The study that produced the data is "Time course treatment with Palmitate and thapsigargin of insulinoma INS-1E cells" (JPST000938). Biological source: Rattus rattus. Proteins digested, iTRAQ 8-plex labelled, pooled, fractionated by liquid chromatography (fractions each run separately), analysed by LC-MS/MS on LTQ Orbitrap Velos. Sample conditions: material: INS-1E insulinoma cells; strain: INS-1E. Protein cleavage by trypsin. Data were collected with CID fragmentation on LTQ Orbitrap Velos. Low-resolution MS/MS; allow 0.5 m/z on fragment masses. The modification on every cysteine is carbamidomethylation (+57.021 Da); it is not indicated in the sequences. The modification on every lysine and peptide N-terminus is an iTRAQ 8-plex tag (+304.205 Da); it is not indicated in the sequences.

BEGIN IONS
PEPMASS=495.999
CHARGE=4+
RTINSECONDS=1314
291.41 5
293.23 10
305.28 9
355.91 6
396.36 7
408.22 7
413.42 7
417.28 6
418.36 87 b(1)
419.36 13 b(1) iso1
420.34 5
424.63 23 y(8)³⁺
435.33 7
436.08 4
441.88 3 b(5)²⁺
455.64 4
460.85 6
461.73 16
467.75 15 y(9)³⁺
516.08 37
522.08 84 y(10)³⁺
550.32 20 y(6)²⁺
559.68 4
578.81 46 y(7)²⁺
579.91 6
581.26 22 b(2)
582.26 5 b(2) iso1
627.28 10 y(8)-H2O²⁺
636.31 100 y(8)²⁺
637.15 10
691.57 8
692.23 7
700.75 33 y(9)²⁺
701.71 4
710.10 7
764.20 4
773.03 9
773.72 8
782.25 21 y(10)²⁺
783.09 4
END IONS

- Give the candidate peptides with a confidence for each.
  IYEDGDDDM[Oxidation]KR (99%)